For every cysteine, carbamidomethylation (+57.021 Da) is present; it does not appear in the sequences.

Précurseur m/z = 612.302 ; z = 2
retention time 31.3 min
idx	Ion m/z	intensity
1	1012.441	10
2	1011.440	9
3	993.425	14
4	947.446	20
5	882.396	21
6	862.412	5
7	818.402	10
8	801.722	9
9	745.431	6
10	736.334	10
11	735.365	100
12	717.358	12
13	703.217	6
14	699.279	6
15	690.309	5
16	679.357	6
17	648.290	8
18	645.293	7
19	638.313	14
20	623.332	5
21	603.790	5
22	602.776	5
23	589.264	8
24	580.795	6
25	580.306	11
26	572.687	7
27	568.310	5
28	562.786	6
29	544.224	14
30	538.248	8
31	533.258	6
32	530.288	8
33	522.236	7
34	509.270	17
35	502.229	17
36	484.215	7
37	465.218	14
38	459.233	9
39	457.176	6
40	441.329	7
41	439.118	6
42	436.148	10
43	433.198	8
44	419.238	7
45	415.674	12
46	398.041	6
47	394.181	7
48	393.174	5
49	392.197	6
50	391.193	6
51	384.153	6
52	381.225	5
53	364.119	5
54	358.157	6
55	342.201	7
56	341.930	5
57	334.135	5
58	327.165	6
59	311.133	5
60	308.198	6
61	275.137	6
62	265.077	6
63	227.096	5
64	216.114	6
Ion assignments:
y4: 509.270
y5 +E: 638.313
y6 +P: 735.365
y7 +M(ox): 882.396
y8 +E: 1011.440
b3 +LVE: 342.201
y6-18: 717.358
y7-64: 818.402
y8-64: 947.446
y8-18: 993.425
precursor-17^2+: 603.790
PEFQ internal: 502.229
PEFQS internal: 589.264
y8 M+1: 1012.441
Proposed peptides:
  LVEM(ox)PEFQSK | 99%
Elemental formula: C54H86N12O18S; Share of listed intensity explained: 43%; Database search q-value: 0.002; Order not shown by the fragments: L1-V2, F7-K10

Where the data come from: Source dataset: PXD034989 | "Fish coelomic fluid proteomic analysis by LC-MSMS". The digestion used trypsin. Tandem mass spectra were obtained on timsTOF Pro.